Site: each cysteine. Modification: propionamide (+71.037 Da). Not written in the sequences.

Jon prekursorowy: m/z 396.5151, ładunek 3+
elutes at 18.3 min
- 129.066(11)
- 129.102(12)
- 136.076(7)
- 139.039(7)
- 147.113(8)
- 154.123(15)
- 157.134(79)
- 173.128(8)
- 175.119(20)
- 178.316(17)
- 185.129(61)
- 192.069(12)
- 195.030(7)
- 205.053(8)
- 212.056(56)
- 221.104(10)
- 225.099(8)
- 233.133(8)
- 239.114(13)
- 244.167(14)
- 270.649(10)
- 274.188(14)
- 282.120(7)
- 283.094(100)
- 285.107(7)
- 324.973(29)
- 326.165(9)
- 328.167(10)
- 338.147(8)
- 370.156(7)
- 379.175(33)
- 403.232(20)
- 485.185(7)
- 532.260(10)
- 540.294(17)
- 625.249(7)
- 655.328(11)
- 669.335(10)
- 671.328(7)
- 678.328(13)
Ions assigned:
175.12	y1
274.19	y2
403.23	y3
540.29	y4
270.65	y4++
669.34	y5
326.17	y5-H2O++
239.11	b2-H2O
370.16	b3-H2O
Possible peptides:
* QQMMEHEVR [99%]
PTMs: none
Elemental formula: C47H78N16O16S2
Calculated monoisotopic mass: 1186.5223 Da
Precursor mass error: +1.0 ppm
Explained intensity: 17%
Bonds covered: 5 of 8
Residues the ladder does not order: Q1-M4

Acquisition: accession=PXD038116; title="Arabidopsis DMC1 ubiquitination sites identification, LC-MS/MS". The study asks how the meiotic recombinase DMC1 of Arabidopsis is ubiquitinated and degraded. Recombinant DMC1 expressed in and purified from E. coli was ubiquitinated in vitro and analysed by LC-MS/MS to map ubiquitinated lysines. Sample details: organism: Arabidopsis thaliana; material: recombinant DMC1 protein purified from Escherichia coli; treatment: in vitro ubiquitination assay. The digesting enzyme was trypsin. Recorded on Orbitrap Fusion Lumos.